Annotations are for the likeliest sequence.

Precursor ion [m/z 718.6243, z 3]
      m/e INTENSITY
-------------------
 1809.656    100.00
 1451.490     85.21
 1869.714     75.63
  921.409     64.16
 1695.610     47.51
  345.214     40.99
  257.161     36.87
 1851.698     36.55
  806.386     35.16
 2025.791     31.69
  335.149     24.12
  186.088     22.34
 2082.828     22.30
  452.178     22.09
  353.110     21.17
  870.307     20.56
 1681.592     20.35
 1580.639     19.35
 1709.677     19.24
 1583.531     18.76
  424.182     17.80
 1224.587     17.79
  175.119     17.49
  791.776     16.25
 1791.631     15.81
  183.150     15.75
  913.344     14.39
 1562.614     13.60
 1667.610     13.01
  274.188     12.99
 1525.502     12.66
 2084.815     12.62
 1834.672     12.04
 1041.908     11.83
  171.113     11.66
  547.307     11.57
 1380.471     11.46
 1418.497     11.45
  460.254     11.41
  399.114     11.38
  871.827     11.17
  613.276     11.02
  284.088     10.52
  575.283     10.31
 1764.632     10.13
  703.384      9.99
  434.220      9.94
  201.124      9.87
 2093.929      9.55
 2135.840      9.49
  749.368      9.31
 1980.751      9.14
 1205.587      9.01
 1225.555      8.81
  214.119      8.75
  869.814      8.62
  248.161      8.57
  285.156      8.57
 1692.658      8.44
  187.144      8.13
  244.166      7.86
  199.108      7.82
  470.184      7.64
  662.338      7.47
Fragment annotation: 248.161 [y2 +TK]; 345.214 [y3 +P]; 703.384 [y6 +MLN]; 1580.639 [y14]; 1709.677 [y15 +E]; 1869.714 [y16 +C(+57.02)]; 2025.791 [y18 +GV]; 2082.828 [y19 +G]; 1041.908 [y19(2+)]; 186.088 [b3 +AGG]; 285.156 [b4 +V]; 1451.490 [b14]; 1695.610 [b16 +ML]; 1809.656 [b17 +N]; 1562.614 [y14-18]; 1692.658 [y15-17]; 1851.698 [y16-18]; 1791.631 [b17-18]; 257.161 [a4]; 1667.610 [a16]; 171.113 [internal PT-28]; 199.108 [internal PT]; 201.124 [internal TV]; 214.119 [internal GGV]
Leading candidate: AGGVC(+57.02)EGTVC(+57.02)YSGDMLNPTK plus a calcium ion in place of two protons (+37.947 Da), site not determined
How sure: probable
Alternative assignments: none
Protein: Pyruvate carboxylase (SMACR_05967, A0A8S8ZUM7)

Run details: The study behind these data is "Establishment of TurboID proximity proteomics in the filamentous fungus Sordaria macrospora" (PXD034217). In terms of species, the sample is from Sordaria macrospora. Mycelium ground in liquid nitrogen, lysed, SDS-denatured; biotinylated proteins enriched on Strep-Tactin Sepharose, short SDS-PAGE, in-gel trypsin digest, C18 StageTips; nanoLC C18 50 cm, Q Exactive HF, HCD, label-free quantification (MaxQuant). Recorded for this sample: material: mycelium; medium: Sordaria Westergaard's medium with 50 nM biotin and 40 mg/L arginine; time: 4 days growth; treatment: biotin boost 10 µM, 30 min; extract: biotin affinity purification (Strep-Tactin). Digestion protease: trypsin. For these measurements the instrument was Q Exactive HF. Fragments with a clear isotope pattern were recalculated as singly charged ions.